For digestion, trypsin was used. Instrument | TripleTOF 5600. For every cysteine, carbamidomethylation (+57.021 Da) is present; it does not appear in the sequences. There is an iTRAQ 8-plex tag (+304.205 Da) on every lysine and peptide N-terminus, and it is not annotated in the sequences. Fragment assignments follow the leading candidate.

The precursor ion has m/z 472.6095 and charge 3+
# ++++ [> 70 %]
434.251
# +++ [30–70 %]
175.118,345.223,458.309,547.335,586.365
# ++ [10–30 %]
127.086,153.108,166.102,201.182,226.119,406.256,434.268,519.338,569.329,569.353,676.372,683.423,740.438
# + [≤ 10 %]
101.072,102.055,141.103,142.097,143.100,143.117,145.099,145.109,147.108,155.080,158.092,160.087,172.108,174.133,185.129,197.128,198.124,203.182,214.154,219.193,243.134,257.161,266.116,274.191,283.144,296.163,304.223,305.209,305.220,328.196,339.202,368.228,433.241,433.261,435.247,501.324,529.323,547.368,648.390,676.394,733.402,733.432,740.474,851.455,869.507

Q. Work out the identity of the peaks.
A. 175.118 -> y1 +R | 274.191 -> y2 +V | 345.223 -> y3 +A | 458.309 -> y4 +I | 586.365 -> y5 +Q | 683.423 -> y6 +P | 740.438 -> y7 +G | 435.247 -> y8++ +E | 434.251 -> b1 +E | 547.335 -> b2 +L | 676.372 -> b3 +E | 733.402 -> b4 +G | 158.092 -> y1-NH3 | 257.161 -> y2-NH3 | 328.196 -> y3-NH3 | 529.323 -> b2-H2O | 406.256 -> a1 | 519.338 -> a2 | 648.390 -> a3 | 127.086 -> int GP-CO | 155.080 -> int GP | 185.129 -> int IA | 198.124 -> int PQ-CO | 226.119 -> int PQ | 243.134 -> int LE | 339.202 -> int PQI | 101.072 -> imm(Q) | 102.055 -> imm(E) | 305.209 -> tag ion

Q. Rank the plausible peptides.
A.
#1 ELEGPQIAVR (confidence 0.99)